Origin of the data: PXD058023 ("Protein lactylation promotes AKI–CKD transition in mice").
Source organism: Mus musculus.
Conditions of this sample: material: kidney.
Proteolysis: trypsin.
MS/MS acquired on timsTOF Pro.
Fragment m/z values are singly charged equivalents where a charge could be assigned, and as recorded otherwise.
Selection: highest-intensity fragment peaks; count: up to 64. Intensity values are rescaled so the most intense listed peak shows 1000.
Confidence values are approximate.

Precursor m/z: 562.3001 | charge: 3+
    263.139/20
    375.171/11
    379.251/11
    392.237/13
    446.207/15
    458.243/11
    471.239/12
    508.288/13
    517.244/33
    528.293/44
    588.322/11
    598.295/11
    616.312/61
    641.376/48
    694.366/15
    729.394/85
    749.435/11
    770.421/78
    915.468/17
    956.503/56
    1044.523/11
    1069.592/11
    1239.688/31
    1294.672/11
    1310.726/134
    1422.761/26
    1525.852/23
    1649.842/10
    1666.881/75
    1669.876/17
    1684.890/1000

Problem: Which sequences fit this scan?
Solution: C(cam)K(hib)AAVLWELHKPF (confidence 90%)

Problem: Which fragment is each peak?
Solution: 263.139 = y(2), 375.171 = b(2), 446.207 = b(3), 458.243 = b(7)²⁺, 508.288 = int ELHK, 517.244 = b(4), 528.293 = y(4), 588.322 = a(5), 598.295 = b(5)-H2O, 616.312 = b(5), 641.376 = y(5), 729.394 = b(6), 770.421 = y(6), 915.468 = b(7), 956.503 = y(7), 1044.523 = b(8), 1069.592 = y(8), 1239.688 = y(10), 1294.672 = b(10), 1310.726 = y(11), 1422.761 = b(11), 1684.890 = p

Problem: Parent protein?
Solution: Alcohol dehydrogenase 1 (Adh1, P00329), residues 10 to 22.